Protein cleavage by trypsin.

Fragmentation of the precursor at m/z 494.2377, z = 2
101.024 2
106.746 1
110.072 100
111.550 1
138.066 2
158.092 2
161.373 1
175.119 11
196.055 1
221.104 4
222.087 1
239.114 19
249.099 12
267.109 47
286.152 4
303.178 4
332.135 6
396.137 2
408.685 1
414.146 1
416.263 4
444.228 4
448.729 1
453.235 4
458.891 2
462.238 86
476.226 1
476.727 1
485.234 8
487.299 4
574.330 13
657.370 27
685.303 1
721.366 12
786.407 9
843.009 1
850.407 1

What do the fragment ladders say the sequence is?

The precursor sits at m/z 494.2377 with charge 2+, so the neutral mass is 986.461 Da.

y ladder (C-terminus first), start = water + proton (19.018):
y1 175.119: +156.101 = R
y2 303.178: +128.059 = Q
y3 416.263: +113.085 = L/I
y4 487.299: +71.036 = A
y5 574.330: +87.031 = S
y6 721.366: +147.036 = M(+15.99)
y7 850.407: +129.041 = E
Mass difference, last y ion to MH+: 137.06 = H

The b ions, taken from the N-terminus, build up from a proton (1.007):
b2 267.109: +266.102 = possibly E + H
b3 414.146: +147.037 = M(+15.99)
b(n) 685.303: +271.157 = an open gap
(MH+ - H2O) less the final b ion: 284.15 = possibly Q + R

Peptide matched to the spectrum: HEM[Oxidation]SAIQR, computed mass 986.460 Da. The masses do not tell L from I, so that choice is not read from the ladders.

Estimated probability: 99%
Explained peaks:
* 175.12 = y1
* 303.18 = y2
* 416.26 = y3
* 487.30 = y4
* 574.33 = y5
* 721.37 = y6
* 850.41 = y7
* 267.11 = b2
* 414.15 = b3
* 685.30 = b6
* 158.09 = y1-NH3
* 286.15 = y2-NH3
* 657.37 = y6-CH4SO
* 786.41 = y7-CH4SO
* 249.10 = b2-H2O
* 396.14 = b3-H2O
* 239.11 = a2
* 462.24 = precursor-CH4SO 2+
* 485.23 = precursor-H2O 2+
* 110.07 = imm(H)